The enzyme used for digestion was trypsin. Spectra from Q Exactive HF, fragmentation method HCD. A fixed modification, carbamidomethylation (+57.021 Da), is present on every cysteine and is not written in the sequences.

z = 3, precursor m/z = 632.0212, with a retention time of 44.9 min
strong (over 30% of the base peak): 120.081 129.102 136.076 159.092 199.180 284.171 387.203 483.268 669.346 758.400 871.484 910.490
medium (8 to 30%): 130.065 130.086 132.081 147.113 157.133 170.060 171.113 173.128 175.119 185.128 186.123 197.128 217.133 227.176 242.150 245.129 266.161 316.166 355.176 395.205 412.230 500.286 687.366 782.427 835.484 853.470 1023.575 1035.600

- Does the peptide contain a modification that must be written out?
  No modifications to list.

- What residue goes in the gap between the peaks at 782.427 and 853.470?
  A difference of 71.043 is observed; it matches alanine (A), residue mass 71.037.

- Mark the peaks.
  120.081 (F immonium), 129.102 (y(1)-H2O), 130.086 (y(1)-NH3), 147.113 (y(1)), 157.133 (AL-CO internal), 159.092 (W immonium), 171.113 (LG internal), 185.128 (AL internal), 186.123 (GK internal), 199.180 (LL-CO internal), 217.133 (PF-CO internal), 227.176 (LL internal), 242.150 (LGA internal), 245.129 (PF internal), 266.161 (y(2)-H2O), 284.171 (y(2)), 316.166 (PFA internal), 355.176 (b(3)-NH3), 387.203 (PFAA internal), 395.205 (y(3)-NH3), 412.230 (y(3)), 483.268 (y(4)), 500.286 (PFAAL internal), 669.346 (y(5)), 687.366 (b(6)), 758.400 (b(7)), 782.427 (y(6)), 853.470 (y(7)), 871.484 (b(8)), 910.490 (y(8)), 1023.575 (y(9))

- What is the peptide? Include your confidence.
  WGKPFAALLGALWAQHK (99%)

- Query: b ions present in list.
  b6, b7 and b8.